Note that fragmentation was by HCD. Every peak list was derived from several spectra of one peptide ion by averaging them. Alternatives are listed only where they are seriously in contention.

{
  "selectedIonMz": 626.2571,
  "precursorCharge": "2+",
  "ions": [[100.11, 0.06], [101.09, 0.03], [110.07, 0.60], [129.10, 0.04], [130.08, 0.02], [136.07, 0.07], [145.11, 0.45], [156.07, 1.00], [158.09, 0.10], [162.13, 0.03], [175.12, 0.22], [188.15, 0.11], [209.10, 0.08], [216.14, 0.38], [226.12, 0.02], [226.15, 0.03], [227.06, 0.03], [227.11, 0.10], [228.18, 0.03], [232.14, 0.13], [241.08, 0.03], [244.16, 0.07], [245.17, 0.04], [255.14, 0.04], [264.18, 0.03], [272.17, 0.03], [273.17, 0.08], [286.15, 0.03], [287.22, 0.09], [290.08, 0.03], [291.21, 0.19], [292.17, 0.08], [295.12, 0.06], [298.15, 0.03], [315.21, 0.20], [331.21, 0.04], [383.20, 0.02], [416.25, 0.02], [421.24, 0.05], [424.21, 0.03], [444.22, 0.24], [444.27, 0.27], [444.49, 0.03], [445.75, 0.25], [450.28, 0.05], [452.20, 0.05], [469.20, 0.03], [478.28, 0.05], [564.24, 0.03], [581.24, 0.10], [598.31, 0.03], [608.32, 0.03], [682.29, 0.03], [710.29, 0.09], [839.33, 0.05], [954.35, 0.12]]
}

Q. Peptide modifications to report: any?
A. Yes. Modification list: an iTRAQ 4-plex tag on the N-terminus and carbamidomethylation on C2.

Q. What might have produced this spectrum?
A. [iTRAQ4plex]-FC[Carbamidomethyl]EEEDAAH (prob. 0.99)

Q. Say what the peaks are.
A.
110.07	Imm-H
145.11	intact tag
156.07	y1
209.10	y2-H2O
227.11	y2
264.18	a1
292.17	b1
298.15	y3
452.20	b2
581.24	b3
682.29	a4
710.29	b4
839.33	b5
954.35	b6

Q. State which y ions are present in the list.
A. y1, y2 and y3.

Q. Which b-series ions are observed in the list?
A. b1, b2, b3, b4, b5 and b6.

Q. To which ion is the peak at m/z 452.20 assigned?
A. m/z 452.20 is identified as b2, representing the first 2 residues (FC), charge 1+.

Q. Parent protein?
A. Glycine cleavage system H protein 3, mitochondrial (GDH3, Q9LQL0), residues 158 to 166 (shared; other genes: 1).